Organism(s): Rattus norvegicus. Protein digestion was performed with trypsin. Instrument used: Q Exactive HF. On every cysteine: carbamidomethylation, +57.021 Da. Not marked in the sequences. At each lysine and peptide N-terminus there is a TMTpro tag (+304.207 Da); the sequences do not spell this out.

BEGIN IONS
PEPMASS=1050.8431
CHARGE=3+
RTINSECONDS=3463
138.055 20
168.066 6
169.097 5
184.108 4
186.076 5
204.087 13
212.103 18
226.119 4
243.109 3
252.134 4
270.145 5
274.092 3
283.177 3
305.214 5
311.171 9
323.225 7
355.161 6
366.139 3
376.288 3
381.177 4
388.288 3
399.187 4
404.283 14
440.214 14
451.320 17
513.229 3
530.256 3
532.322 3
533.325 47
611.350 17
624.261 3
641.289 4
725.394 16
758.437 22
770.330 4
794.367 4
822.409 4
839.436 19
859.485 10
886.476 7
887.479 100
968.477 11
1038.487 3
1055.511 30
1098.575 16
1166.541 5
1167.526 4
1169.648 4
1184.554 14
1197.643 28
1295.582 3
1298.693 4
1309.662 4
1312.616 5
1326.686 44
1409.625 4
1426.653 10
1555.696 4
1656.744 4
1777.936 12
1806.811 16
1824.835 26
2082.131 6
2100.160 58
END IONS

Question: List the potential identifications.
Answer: VEPQEPNVEPATENQESENNCK (almost certain, 99%)

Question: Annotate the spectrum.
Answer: 169.097 internal PA, 184.108 internal PN-CO, 212.103 internal PN, 226.119 internal PQ, 243.109 internal NQ, 252.134 internal PAT-H2O, 270.145 internal PAT, 305.214 intact tag, 311.171 internal PNV, 355.161 internal EPQ, 376.288 a1, 399.187 internal EPAT, 404.283 b1, 440.214 internal EPNV, 451.320 y1, 513.229 internal PATEN, 533.325 b2, 611.350 y2, 641.289 internal PATENQ, 725.394 y3, 758.437 b4, 822.409 y4-NH3, 839.436 y4, 859.485 a5, 887.479 b5, 968.477 y5, 1038.487 y6-NH3, 1055.511 y6, 1098.575 b7, 1166.541 y7-H2O, 1167.526 y7-NH3, 1169.648 a8, 1184.554 y7, 1197.643 b8, 1295.582 y8-NH3, 1298.693 a9, 1309.662 b9-NH3, 1312.616 y8, 1326.686 b9, 1409.625 y9-NH3, 1426.653 y9, 1555.696 y10, 1656.744 y11, 1806.811 y13-H2O, 1824.835 y13

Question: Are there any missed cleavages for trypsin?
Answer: Missed sites: 0.

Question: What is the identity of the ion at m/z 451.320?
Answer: m/z 451.320 is assigned as y1, that is, the last residue (K), charge 1+.